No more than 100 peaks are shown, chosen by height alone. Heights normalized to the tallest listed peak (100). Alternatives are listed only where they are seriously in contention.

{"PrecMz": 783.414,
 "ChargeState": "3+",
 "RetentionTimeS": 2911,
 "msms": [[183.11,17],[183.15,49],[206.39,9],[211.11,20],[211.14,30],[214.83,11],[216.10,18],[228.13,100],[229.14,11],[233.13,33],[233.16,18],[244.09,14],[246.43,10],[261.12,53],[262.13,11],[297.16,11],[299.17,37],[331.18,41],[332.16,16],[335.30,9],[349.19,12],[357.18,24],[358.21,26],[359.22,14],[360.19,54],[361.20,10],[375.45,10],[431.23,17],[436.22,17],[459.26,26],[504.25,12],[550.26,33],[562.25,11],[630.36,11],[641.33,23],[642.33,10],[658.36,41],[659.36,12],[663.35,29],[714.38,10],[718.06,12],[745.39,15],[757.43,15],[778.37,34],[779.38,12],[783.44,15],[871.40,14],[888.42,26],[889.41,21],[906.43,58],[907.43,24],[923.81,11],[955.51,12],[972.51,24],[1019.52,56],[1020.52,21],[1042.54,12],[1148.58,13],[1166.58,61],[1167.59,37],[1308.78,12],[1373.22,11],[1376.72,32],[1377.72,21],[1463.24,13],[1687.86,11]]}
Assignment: LNAPYVVSQPLFIQDINSW[Oxidation]K
Probability: 0.75
Observed mass: 2347.220 Da
Assigned peaks: 228.13 is b2; 1166.58 is y9; 906.43 is y7; 1019.52 is y8; 360.19 is PYV internal; 261.12 is PY internal; 183.15 is PL-CO internal; 331.18 is y2-H2O; 658.36 is b6; 299.17 is b3; 1167.59 is y9+i; 778.37 is y6; 233.13 is PY-CO internal; 550.26 is y4; 1376.72 is y11; 211.14 is PL internal; 663.35 is y5; 459.26 is PYVV internal; 358.21 is PLF internal; 888.42 is y7-H2O; 907.43 is y7+i; 357.18 is IQD internal; 972.51 is b9; 641.33 is b6-NH3; 889.41 is y7-NH3; 1377.72 is y11+i; 1020.52 is y8+i; 211.11 is b2-NH3; 216.10 is SQ internal; 431.23 is APYV internal; 436.22 is y3; 332.16 is y2-NH3; 757.43 is b7; 359.22 is PLF internal+i; 244.09 is QD internal; 1148.58 is y9-H2O; 659.36 is b6+i; 504.25 is FIQD internal; 779.38 is y6+i; 349.19 is y2; 262.13 is PY internal+i; 630.36 is a6; 229.14 is b2+i; 642.33 is b6-NH3+i; 714.38 is PLFIQD internal; 361.20 is PYV internal+i

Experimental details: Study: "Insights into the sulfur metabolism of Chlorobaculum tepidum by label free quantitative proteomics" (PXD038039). In terms of species, the sample is from Chlorobaculum tepidum TLS. Recorded for this sample: material: extracellular sulfur globules; time: 40 hours post incubation. The protein sample was treated with trypsin for digestion. Ions fragmented via HCD.